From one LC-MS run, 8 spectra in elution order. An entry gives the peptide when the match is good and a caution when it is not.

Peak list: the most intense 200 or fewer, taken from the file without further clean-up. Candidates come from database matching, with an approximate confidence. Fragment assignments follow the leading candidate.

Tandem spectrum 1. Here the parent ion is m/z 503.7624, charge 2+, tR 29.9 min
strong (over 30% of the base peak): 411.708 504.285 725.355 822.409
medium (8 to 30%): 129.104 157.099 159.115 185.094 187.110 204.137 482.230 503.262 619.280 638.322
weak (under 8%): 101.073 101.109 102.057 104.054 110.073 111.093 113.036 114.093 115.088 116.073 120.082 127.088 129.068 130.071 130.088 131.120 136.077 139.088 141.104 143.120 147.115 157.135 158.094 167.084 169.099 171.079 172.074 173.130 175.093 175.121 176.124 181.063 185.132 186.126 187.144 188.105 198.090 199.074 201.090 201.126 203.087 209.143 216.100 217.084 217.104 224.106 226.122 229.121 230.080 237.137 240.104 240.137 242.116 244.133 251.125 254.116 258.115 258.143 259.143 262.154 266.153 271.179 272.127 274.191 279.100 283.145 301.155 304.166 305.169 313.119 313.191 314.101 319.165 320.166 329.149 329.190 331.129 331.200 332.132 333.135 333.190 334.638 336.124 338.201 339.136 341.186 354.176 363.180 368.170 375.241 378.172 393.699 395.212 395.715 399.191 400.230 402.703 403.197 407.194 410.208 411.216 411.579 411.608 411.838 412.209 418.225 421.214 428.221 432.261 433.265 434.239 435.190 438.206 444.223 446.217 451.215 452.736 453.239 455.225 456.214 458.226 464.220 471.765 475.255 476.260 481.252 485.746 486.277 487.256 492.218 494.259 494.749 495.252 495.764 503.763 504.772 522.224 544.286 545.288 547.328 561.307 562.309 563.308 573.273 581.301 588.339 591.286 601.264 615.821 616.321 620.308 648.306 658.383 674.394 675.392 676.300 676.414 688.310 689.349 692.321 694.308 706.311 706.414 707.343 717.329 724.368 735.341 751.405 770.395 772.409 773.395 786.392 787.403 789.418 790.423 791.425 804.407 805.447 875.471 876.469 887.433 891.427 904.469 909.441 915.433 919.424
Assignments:
mz,ion
101.073,imm Q
102.057,imm E
104.054,imm M
158.094,y1-NH3
175.093,a2
175.121,y1
176.124,y1 M+1
203.087,b2
329.190,y6-H2O²⁺
333.190,y3
338.201,y6²⁺
434.239,y4
494.749,prec-H2O²⁺
495.252,prec-H2O²⁺ M+1
503.763,prec²⁺
547.328,y5
573.273,b5
675.392,y6
875.471,y8
876.469,y8 M+1
Putative peptide: MAEQITSAR (toss-up)

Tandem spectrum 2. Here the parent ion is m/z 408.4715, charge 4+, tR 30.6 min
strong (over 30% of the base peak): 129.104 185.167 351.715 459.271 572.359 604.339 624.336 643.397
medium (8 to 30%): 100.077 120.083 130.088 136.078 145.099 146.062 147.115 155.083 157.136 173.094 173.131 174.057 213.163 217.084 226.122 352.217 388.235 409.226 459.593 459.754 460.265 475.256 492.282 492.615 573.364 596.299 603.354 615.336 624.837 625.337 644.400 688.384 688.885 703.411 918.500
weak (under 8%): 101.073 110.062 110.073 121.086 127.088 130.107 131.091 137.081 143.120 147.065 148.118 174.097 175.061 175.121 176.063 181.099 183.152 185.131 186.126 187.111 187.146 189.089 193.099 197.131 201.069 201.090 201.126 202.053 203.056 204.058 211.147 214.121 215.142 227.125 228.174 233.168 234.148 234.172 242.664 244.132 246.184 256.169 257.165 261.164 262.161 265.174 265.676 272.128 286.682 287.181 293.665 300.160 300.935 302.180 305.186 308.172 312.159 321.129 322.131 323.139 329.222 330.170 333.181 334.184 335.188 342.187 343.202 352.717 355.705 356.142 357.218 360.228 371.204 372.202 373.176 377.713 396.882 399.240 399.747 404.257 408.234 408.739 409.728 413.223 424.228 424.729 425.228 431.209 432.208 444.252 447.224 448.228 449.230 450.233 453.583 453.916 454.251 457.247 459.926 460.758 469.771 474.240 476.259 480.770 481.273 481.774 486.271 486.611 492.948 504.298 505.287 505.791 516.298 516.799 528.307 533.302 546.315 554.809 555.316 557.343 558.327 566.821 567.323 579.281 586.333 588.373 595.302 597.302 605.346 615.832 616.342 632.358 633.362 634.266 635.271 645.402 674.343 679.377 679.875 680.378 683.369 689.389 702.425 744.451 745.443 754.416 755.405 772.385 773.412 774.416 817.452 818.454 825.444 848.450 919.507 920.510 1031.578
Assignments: none made
Putative peptide: unknown

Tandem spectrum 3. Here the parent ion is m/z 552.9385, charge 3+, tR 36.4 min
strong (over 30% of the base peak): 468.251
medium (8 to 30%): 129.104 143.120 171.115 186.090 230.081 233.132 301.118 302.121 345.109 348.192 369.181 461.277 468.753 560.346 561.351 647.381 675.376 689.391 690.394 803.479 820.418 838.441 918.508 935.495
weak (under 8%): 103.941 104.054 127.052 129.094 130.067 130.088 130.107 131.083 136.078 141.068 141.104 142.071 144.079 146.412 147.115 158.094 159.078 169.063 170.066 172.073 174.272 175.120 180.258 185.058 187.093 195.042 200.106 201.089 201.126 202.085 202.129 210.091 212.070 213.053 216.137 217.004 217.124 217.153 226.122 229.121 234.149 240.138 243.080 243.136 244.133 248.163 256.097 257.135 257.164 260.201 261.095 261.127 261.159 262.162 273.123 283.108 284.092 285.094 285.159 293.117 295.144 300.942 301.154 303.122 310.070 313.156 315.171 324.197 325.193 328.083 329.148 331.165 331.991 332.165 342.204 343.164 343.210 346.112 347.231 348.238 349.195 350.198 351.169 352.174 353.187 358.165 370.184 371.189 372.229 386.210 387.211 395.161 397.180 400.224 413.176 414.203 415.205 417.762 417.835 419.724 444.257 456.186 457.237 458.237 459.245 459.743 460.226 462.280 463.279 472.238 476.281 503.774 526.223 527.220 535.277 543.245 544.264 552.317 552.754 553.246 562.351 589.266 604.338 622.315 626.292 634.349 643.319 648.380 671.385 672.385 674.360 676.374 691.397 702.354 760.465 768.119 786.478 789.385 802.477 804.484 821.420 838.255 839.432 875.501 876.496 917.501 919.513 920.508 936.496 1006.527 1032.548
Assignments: none made
Putative peptide: no peptide assigned

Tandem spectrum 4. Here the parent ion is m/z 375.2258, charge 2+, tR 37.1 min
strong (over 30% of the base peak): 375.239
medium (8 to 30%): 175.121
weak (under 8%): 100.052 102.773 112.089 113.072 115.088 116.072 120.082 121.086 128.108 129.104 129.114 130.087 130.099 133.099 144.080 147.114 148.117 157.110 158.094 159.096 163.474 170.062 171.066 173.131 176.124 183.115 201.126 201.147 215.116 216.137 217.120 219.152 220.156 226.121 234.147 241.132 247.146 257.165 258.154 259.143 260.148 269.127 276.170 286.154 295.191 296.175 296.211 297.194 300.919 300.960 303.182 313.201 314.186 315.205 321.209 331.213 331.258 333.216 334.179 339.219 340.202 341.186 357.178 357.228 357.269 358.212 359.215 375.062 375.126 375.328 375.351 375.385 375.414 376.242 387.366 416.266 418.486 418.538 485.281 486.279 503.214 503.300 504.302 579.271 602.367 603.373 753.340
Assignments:
mz,ion
112.089,imm R-NH3
120.082,imm F
121.086,imm F M+1
129.114,imm R
157.110,y1-H2O
158.094,y1-NH3
159.096,y1-NH3 M+1
173.131,internal SL-CO
175.121,y1
176.124,y1 M+1
183.115,internal SL-H2O
201.126,internal SL
219.152,a2
220.156,a2 M+1
247.146,b2
286.154,y3-NH3
303.182,y3
334.179,b3
416.266,y4
486.279,b5-H2O
503.300,y5
504.302,y5 M+1
602.367,y6
603.373,y6 M+1
Putative peptide: FVSLGAR (toss-up)

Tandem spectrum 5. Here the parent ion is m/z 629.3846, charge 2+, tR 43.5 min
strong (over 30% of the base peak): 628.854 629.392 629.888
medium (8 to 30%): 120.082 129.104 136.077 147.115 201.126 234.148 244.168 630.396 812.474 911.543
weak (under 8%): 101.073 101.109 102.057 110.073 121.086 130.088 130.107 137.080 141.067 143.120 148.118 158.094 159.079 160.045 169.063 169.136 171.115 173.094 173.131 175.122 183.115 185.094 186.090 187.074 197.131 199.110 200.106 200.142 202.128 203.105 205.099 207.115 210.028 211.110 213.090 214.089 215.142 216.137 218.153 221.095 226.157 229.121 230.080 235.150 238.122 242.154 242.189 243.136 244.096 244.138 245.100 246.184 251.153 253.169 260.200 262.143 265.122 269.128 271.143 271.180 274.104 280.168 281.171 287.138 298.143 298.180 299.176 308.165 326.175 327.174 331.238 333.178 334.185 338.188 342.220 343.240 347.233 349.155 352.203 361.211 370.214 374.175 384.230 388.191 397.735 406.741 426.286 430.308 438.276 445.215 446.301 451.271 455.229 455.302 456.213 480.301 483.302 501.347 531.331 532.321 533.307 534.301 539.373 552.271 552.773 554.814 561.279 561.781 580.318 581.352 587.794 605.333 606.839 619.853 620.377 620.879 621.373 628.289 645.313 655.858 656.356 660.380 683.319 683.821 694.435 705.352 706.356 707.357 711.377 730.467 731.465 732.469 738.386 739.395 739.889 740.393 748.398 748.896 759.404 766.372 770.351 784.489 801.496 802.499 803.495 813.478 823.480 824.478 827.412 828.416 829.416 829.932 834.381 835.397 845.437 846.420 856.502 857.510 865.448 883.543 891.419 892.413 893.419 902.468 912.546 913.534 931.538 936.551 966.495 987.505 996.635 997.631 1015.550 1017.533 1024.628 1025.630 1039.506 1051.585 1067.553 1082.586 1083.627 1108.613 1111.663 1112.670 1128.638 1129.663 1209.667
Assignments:
mz,ion
101.109,imm K
102.057,imm E
129.104,y1-H2O
130.088,y1-NH3
130.107,y1-H2O M+1
147.115,y1
148.118,y1 M+1
216.137,y2-H2O
234.148,y2
235.150,y2 M+1
342.220,b7²⁺
347.233,y3
397.735,b8-H2O²⁺
406.741,b8²⁺
426.286,b4
446.301,y4
539.373,b5
620.377,prec-H2O²⁺
620.879,prec-NH3²⁺
629.392,prec²⁺
812.474,b8
813.478,b8 M+1
883.543,a9
911.543,b9
912.546,b9 M+1
996.635,a10
997.631,a10 M+1
1024.628,b10
1025.630,b10 M+1
1111.663,b11
1112.670,b11 M+1
Putative peptide: RGLVIGSEVLSK (likely)
Likely also present: EVYGQTTGDIELTHVPK, 3+, precursor 629.66. Ions: b2 229.121, y2 244.168, y3 343.240, y4 480.301, y5 581.352, y6 694.435, y7 823.480, y9 1051.585, y10 1108.613, y11 1209.667

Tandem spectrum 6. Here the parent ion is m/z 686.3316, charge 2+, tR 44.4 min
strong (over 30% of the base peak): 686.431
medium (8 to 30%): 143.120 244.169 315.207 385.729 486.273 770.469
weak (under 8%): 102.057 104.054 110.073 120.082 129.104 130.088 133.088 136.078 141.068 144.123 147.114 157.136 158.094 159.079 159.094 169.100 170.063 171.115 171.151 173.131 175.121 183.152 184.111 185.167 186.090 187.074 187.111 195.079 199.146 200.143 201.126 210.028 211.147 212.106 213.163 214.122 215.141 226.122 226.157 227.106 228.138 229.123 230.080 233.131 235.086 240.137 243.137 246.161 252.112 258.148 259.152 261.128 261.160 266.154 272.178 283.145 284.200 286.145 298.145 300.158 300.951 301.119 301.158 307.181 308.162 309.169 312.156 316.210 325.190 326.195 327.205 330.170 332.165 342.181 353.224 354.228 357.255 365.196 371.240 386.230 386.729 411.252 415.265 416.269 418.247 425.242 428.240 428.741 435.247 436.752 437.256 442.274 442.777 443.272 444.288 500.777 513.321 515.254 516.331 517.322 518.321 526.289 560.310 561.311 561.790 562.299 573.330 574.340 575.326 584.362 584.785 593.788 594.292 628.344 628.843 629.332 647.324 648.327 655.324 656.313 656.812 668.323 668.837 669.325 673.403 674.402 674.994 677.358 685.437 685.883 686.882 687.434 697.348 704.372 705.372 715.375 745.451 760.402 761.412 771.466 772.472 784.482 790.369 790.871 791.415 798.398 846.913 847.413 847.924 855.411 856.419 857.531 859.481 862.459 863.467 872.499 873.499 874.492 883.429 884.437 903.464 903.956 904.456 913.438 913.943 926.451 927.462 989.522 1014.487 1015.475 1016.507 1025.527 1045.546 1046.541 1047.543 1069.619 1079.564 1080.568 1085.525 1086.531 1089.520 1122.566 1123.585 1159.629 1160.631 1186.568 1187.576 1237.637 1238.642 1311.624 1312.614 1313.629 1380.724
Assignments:
mz,ion
104.054,imm M
120.082,imm F
136.078,imm Y
158.094,a2
175.121,y1
186.090,b2
283.145,b3
435.247,y3
486.273,y4-CH4SO
561.790,y10-CH4SO²⁺
584.785,y10-H2O²⁺
593.788,y10²⁺
594.292,y10²⁺ M+1
697.348,y5
791.415,y7-CH4SO
798.398,y6
855.411,y7
856.419,y7 M+1
926.451,y8
927.462,y8 M+1
1089.520,y9
1122.566,y10-CH4SO
1186.568,y10
1187.576,y10 M+1
Putative peptide: NAPYAGTFDIM[+15.9949]R (likely)

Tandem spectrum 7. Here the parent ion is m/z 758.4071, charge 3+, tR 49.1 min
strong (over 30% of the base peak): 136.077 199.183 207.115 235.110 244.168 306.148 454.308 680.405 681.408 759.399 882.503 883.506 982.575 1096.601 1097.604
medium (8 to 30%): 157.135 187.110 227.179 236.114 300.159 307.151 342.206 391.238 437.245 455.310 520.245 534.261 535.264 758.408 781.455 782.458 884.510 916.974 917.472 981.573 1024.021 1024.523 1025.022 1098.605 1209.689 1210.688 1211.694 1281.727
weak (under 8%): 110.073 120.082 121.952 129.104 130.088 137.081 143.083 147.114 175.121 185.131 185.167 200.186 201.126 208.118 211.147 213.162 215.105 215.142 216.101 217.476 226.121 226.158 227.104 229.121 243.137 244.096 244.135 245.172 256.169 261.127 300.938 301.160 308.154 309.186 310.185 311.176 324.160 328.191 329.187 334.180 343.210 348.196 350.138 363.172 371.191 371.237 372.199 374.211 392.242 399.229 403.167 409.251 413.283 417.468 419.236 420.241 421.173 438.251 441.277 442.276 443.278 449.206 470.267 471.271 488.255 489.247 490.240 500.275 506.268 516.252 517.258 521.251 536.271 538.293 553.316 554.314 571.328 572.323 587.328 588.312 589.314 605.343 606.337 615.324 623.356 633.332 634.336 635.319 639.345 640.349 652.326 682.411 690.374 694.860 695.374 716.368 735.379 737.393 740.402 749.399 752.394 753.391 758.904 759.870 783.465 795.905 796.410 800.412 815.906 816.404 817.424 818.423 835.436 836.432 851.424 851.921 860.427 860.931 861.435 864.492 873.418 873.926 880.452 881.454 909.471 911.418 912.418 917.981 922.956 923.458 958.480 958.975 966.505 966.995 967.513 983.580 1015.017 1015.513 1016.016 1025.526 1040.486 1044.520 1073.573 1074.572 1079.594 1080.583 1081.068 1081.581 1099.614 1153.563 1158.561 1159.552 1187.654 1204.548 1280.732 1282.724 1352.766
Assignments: none made
Putative peptide: not identified

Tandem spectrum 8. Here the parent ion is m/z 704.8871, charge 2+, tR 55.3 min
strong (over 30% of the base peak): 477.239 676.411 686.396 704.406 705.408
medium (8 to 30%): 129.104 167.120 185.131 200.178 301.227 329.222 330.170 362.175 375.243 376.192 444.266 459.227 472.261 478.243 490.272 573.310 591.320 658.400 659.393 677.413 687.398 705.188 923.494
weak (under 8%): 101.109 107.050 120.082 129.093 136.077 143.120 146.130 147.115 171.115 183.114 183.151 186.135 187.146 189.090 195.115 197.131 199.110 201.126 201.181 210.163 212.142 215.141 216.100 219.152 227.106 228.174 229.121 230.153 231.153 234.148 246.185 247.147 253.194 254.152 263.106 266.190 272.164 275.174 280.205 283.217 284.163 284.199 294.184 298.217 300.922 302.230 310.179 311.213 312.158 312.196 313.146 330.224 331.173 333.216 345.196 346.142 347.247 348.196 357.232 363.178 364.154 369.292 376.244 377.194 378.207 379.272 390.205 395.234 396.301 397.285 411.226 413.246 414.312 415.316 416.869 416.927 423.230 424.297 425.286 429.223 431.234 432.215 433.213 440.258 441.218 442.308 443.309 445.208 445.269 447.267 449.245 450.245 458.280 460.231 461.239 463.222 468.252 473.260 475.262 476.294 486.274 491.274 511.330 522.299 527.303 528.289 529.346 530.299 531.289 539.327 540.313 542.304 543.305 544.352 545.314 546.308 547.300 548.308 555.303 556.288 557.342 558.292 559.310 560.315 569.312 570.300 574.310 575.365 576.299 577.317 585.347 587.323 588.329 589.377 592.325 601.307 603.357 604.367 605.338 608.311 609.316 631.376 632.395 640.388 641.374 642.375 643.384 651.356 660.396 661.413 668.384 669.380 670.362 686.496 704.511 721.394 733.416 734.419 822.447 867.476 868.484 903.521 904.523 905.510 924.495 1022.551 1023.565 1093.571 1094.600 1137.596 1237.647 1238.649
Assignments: none made
Putative peptide: no reliable match

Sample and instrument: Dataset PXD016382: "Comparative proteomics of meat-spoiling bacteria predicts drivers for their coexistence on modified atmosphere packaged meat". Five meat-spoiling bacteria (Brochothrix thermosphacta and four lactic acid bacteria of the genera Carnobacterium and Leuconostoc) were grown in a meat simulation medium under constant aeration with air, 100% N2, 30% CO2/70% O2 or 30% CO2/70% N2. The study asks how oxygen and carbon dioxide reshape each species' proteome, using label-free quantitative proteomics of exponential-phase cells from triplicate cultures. Sample details: material: bacterial cells; medium: meat simulation medium; time: exponential growth phase. enzyme=trypsin. Spectra were acquired by HCD fragmentation; the instrument was Q Exactive HF-X.